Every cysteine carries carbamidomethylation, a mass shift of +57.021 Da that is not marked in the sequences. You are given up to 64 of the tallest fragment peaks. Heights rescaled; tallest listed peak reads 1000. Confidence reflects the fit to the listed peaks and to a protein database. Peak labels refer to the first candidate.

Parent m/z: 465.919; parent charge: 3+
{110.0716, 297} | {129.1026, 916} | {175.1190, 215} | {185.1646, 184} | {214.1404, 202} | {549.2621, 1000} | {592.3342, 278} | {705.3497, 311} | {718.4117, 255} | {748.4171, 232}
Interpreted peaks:
  110.0716 Imm-H
  175.1190 y1
  549.2621 y5
  592.3342 b6
  705.3497 y7
  748.4171 b8
What it could be:
1) RHIAGGVGVGESTR (prob. 90%)
Modified residues: none
Explained intensity: 60%
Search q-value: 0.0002
Neutral mass: 1394.735 Da
Order taken from the database: R1-G6, G10-T13

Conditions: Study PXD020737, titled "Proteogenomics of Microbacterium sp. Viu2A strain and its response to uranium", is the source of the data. The biological material was derived from Microbacterium sp. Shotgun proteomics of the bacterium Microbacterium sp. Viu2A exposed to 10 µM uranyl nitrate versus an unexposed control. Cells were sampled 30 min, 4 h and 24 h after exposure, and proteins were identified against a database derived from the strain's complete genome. Recorded for this sample: strain: Viu2A. Digestion: trypsin. Spectra from Q Exactive HF.